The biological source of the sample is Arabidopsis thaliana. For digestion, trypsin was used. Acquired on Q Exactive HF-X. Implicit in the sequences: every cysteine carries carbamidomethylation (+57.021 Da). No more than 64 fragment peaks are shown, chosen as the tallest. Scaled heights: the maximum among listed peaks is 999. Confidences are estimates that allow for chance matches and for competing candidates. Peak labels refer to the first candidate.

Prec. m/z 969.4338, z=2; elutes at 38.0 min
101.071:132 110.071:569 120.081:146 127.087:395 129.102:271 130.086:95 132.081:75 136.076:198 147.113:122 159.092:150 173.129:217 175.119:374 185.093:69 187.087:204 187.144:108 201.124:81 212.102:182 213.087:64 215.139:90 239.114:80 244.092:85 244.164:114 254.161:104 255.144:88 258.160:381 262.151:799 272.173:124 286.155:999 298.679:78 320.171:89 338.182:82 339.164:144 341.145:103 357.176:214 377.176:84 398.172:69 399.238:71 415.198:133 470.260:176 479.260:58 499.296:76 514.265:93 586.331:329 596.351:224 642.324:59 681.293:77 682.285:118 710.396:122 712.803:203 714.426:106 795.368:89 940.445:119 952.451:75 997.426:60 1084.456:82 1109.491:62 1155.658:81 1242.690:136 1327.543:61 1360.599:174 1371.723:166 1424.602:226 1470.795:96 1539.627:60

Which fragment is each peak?
175.12 -> y1 +R, 262.15 -> y2 +S, 377.18 -> y3 +N(deam), 682.29 -> y6 +SM(ox)A, 795.37 -> y7 +I, 997.43 -> y9 +SD, 1084.46 -> y10 +S, 1327.54 -> y12 +NE, 1424.60 -> y13 +P, 712.80 -> y13^2, 1539.63 -> y14 +D, 286.16 -> b2 +VW, 399.24 -> b3 +L, 514.27 -> b4 +D, 1360.60 -> y13-CH4SO, 258.16 -> a2, 341.15 -> int. PNE, 415.20 -> int. WLD, 159.09 -> imm W

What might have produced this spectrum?
VWLDPNESSDISM(ox)AN(deam)SR [99%]

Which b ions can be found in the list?
b2, b3 and b4.

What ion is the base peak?
m/z 286.155 is identified as b2, representing the first 2 residues (VW), charge 1+.